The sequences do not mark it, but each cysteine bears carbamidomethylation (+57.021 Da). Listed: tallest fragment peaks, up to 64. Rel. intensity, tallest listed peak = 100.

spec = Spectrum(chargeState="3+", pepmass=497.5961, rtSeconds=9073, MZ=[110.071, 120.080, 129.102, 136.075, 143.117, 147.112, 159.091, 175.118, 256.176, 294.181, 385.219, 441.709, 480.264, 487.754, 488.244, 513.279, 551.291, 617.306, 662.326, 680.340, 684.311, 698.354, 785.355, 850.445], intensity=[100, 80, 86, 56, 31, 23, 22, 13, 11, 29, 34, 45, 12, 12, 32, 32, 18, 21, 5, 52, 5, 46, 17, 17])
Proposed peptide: RVEQQGIEAWFK, probability 0.99
Molecular formula: C68H103N19O19 | Calculated mass: 1489.7678 Da | Precursor error: -0.9 ppm | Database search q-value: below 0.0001 | Observed mass: 1489.766 Da | Residues the ladder does not order: R1-V2
Fragment ions:
b2-NH3 2+	120.080
y1-H2O	129.102
y1	147.112
W immonium	159.091
b2	256.176
y2	294.181
b3	385.219
y3	480.264
b4	513.279
y4	551.291
y5-H2O	662.326
y5	680.340
b6	698.354
y7	850.445

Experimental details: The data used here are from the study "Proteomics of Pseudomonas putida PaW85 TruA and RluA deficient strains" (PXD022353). In terms of species, the sample is from Pseudomonas putida KT2440. Proteolysis was carried out with trypsin. Run on LTQ Orbitrap XL.